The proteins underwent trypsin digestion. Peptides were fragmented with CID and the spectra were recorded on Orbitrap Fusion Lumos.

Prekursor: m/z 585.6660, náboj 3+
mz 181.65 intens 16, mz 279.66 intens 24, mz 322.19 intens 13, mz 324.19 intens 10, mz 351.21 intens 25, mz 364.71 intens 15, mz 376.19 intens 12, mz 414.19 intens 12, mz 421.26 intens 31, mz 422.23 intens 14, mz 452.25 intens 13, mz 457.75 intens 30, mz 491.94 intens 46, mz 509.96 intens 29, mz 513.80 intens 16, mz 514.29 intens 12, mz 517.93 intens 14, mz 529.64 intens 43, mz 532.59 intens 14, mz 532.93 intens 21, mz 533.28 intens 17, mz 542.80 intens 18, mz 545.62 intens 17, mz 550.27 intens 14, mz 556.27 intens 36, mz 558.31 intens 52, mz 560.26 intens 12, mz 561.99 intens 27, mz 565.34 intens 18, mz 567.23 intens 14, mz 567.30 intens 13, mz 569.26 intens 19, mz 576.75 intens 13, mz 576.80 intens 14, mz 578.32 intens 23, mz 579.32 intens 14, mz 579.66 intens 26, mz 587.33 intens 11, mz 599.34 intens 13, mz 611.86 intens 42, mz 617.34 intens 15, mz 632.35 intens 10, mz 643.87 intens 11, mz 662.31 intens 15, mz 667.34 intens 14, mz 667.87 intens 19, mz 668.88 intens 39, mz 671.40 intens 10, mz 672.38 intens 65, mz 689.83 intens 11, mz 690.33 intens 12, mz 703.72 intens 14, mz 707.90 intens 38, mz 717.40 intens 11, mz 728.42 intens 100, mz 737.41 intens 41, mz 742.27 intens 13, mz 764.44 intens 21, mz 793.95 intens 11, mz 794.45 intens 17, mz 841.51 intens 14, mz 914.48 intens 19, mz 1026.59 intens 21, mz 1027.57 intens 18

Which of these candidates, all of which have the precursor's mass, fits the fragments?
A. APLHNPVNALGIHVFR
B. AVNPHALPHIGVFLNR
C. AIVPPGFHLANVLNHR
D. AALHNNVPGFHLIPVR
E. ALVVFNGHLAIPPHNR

APLHNPVNALGIHVFR, option A. Matching b and y ions: 24 for A, 0 for B, 0 for C, 0 for D and 0 for E.

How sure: 99%
Explained peaks: 279.66 (y4(2+)) | 322.19 (y2) | 364.71 (y6(2+)) | 421.26 (y3) | 422.23 (b8(2+)) | 457.75 (b9(2+)) | 491.94 (y13(3+)) | 513.80 (y9(2+)) | 514.29 (b10(2+)) | 529.64 (y14(3+)) | 533.28 (b5) | 542.80 (b11(2+)) | 558.31 (y4) | 561.99 (y15(3+)) | 579.66 (p-H2O(3+)) | 599.34 (b12(2+)) | 611.86 (y11(2+)) | 667.87 (b13(2+)) | 668.88 (y12(2+)) | 671.40 (y5) | 717.40 (b14(2+)) | 728.42 (y6) | 737.41 (y13(2+)) | 793.95 (y14(2+)) | 794.45 (y14(2+) iso1) | 841.51 (y7) | 914.48 (b9) | 1026.59 (y9) | 1027.57 (b10)